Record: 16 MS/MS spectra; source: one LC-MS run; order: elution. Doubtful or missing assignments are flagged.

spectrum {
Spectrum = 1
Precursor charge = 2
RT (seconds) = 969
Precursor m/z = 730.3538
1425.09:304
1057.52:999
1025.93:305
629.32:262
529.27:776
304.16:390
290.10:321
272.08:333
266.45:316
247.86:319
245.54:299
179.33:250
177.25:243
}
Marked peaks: 304.16 [y2]; 1057.52 [y9]; 529.27 [y9++]; 629.32 [y11++]; 290.10 [b3]; 272.08 [b3-H2O]
Hits:
1. SDSLPDLNAKDER: 90%
Modified residues: none
Formula: C59H98N18O25
Taxon: Eubacterium maltosivorans
Precursor neutral mass: 1458.693 Da

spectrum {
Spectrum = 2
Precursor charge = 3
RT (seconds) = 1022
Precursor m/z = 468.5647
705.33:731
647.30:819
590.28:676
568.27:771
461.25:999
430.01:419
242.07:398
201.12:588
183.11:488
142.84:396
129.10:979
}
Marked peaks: 461.25 [y3]; 590.28 [y4]; 705.33 [y5]; 129.10 [y1-H2O]; 568.27 [b5-H2O]; 201.12 [a2]
Hits:
1. EVDKNLDEWQK: 90%
Modified residues: none
Formula: C61H94N16O22
Taxon: Eubacterium maltosivorans
Precursor neutral mass: 1402.672 Da

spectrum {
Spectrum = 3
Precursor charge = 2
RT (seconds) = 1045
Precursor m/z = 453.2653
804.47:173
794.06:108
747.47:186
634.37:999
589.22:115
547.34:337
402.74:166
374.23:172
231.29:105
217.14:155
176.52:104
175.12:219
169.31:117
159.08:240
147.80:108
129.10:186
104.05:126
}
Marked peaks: 175.12 [y1]; 547.34 [y4]; 634.37 [y5]; 747.47 [y6]; 374.23 [y6++]; 804.47 [y7]; 402.74 [y7++]; 159.08 [b2]; 104.05 [imm(M)]
Hits:
1. TGLSLMKR: 99%
Modified residues: none
Formula: C38H72N12O11S
Taxon: Eubacterium maltosivorans
Precursor neutral mass: 904.516 Da

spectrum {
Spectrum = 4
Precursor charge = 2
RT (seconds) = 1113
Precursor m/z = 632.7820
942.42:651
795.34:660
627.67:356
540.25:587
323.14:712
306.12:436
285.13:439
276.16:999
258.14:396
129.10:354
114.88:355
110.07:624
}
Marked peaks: 276.16 [y2]; 795.34 [y7]; 942.42 [y8]; 540.25 [y9++]; 323.14 [b3]; 129.10 [y1-H2O]; 258.14 [y2-H2O]; 306.12 [b3-NH3]; 285.13 [int HF]; 110.07 [imm(H)]
Hits:
1. ANHFDAFADEK: 90%
Modified residues: none
Formula: C56H77N15O19
Taxon: Eubacterium maltosivorans
Precursor neutral mass: 1263.549 Da

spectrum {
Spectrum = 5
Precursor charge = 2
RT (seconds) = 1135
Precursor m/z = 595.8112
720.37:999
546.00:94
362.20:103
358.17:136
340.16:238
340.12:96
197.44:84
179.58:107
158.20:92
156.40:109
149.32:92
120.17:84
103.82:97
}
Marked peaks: 362.20 [y4]; 720.37 [y8]; 358.17 [b5]; 340.16 [b5-H2O]
Hits:
1. GGTAAIPGGFGTGK: 60%
Precursor neutral mass: 1189.608 Da

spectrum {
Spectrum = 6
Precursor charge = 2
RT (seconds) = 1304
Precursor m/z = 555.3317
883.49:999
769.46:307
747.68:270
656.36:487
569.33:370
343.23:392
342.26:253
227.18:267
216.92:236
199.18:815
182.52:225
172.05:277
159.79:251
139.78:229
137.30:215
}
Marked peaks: 343.23 [y3]; 569.33 [y5]; 656.36 [y6]; 883.49 [y8]; 227.18 [b2]; 199.18 [a2]
Hits:
1. LINISPEPVK: 90%
Modified residues: none
Formula: C51H88N12O15
Taxon: Eubacterium maltosivorans
Precursor neutral mass: 1108.649 Da

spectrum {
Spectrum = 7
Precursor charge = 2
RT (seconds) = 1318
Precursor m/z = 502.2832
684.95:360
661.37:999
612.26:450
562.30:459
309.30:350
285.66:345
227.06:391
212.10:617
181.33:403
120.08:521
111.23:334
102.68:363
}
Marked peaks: 562.30 [y5]; 661.37 [y6]; 212.10 [b3-H2O]
Hits:
1. GTAIVGNMLK: 60%
Precursor neutral mass: 1002.552 Da

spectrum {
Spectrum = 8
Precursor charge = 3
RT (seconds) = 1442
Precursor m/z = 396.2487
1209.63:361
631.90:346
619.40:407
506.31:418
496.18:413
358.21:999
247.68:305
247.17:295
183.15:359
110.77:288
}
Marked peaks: 358.21 [y3]; 506.31 [b5]; 619.40 [b6]
Hits:
1. IAHAILPIPNK: 90%
Modified residues: none
Formula: C56H95N15O13
Taxon: Eubacterium maltosivorans
Precursor neutral mass: 1185.724 Da

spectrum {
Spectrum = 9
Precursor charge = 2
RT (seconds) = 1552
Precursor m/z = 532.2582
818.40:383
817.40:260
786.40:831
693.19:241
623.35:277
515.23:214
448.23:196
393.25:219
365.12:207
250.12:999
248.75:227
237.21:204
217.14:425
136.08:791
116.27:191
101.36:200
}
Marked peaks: 393.25 [y3]; 623.35 [y5]; 786.40 [y6]; 250.12 [a2]; 136.08 [imm(Y)]
Hits:
1. NYYTEFVK: 90%
Modified residues: none
Formula: C51H70N10O15
Taxon: Eubacterium maltosivorans
Precursor neutral mass: 1062.502 Da

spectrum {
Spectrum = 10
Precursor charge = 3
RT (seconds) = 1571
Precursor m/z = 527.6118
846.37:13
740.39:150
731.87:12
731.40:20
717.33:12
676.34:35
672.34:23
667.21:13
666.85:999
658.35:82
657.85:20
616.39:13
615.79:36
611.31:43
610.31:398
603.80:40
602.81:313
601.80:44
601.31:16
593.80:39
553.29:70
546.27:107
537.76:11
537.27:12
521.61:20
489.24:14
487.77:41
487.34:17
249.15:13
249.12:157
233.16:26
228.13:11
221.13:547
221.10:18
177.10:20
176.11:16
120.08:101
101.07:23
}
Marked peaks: 487.34 [y4]; 731.40 [y6]; 487.77 [y8++]; 553.29 [y9++]; 610.31 [y10++]; 666.85 [y11++]; 740.39 [y12++]; 249.12 [b2]; 601.31 [y10-H2O++]; 601.80 [y10-NH3++]; 657.85 [y11-H2O++]; 658.35 [y11-NH3++]; 731.87 [y12-NH3++]; 221.13 [a2]; 521.61 [precursor-H2O+++]; 228.13 [int LN]; 120.08 [imm(F)]
Hits:
1. TFLNMSRDELARK: 80%
2. TFLNMSREDLARK: 20%
More than one sequence is compatible with the scan.
Precursor neutral mass: 1579.814 Da

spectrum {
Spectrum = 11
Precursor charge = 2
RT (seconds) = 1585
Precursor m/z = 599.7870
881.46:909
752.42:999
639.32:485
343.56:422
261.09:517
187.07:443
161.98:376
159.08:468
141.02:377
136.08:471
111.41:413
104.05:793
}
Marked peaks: 639.32 [y5]; 752.42 [y6]; 881.46 [y7]; 187.07 [b2]; 159.08 [a2]; 261.09 [int EM]; 104.05 [imm(M)]; 136.08 [imm(Y)]
Hits:
1. GEMEIYDLTK: 90%
Modified residues: none
Formula: C52H83N11O19S
Taxon: Eubacterium maltosivorans
Precursor neutral mass: 1197.559 Da

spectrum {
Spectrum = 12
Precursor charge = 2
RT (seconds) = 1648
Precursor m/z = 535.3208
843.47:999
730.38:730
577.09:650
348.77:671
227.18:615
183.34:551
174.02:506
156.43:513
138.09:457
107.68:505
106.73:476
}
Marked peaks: 730.38 [y7]; 843.47 [y8]; 227.18 [b2]
Hits:
1. LLLGDGVNIR: 60%
Precursor neutral mass: 1068.627 Da

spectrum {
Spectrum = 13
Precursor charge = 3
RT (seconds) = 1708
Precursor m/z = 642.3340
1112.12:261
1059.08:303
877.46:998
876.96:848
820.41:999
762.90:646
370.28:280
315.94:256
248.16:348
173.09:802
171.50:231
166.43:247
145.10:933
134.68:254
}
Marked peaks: 248.16 [y2]; 762.90 [y13++]; 820.41 [y14++]; 876.96 [y15++]; 173.09 [b2]; 145.10 [a2]; 877.46 [y15++ isotope]
Hits:
1. TALDTLDESRYEALVTK: 90%
Modified residues: none
Formula: C83H137N21O31
Taxon: Eubacterium maltosivorans
Precursor neutral mass: 1923.980 Da

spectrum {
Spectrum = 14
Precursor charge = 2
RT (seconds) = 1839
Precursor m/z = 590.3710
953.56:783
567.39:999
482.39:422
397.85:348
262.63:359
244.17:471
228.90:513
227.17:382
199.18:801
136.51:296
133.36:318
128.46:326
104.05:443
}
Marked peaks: 244.17 [y2]; 567.39 [y5]; 953.56 [y9]; 227.17 [b2]; 199.18 [a2]
Hits:
1. ILDATVPLLPK: 90%
Modified residues: none
Formula: C56H98N12O15
Taxon: Eubacterium maltosivorans
Precursor neutral mass: 1178.727 Da

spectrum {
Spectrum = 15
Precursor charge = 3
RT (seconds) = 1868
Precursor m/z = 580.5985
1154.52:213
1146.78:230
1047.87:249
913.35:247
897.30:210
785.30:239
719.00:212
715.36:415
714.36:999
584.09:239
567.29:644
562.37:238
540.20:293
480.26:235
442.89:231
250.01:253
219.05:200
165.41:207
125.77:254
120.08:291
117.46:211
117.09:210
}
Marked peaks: 480.26 [y4]; 567.29 [y5]; 714.36 [y6]; 540.20 [b5]; 785.30 [b7]; 913.35 [b8]; 120.08 [imm(F)]
Hits:
1. DHADTMNQLFSAYAR: 90%
Modified residues: none
Formula: C74H110N22O25S
Taxon: Eubacterium maltosivorans
Precursor neutral mass: 1738.774 Da

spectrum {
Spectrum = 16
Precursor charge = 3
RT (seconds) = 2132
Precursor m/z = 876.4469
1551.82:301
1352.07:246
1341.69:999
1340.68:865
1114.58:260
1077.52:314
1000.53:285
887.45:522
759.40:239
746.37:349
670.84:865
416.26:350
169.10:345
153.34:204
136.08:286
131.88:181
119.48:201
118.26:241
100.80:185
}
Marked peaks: 416.26 [y3]; 759.40 [y6]; 887.45 [y7]; 1000.53 [y8]; 1114.58 [y9]; 1340.68 [y11]; 670.84 [y11++]; 746.37 [b6]; 1077.52 [b9]; 169.10 [int PA]; 136.08 [imm(Y)]; 1341.69 [y11 isotope]
Hits:
1. M(+15.99)KGWQVPAYPLPENLQDDIIQR: 85%
Modified residues: oxidation on M1
Formula: C118H183N31O35S
Taxon: Eubacterium maltosivorans
Precursor neutral mass: 2626.319 Da

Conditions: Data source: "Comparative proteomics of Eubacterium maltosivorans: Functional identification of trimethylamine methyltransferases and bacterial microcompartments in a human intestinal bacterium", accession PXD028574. The sample material stems from Eubacterium maltosivorans. Eubacterium maltosivorans, a human gut bacterium, was grown on different quaternary amines (carnitine, choline, betaine) and a further condition to identify proteins such as trimethylamine methyltransferases and bacterial microcompartment proteins involved in their degradation. Each condition was done in two biological replicates and analysed by shotgun proteomics. Recorded for this sample: material: cells; medium: basal medium with 2.5 g/L peptone and 2.5 g/L yeast extract; treatment: carnitine; dose: 20 mM; time: late exponential phase. Digestion: trypsin. Which instrument and fragmentation? Orbitrap Exploris 480 and HCD.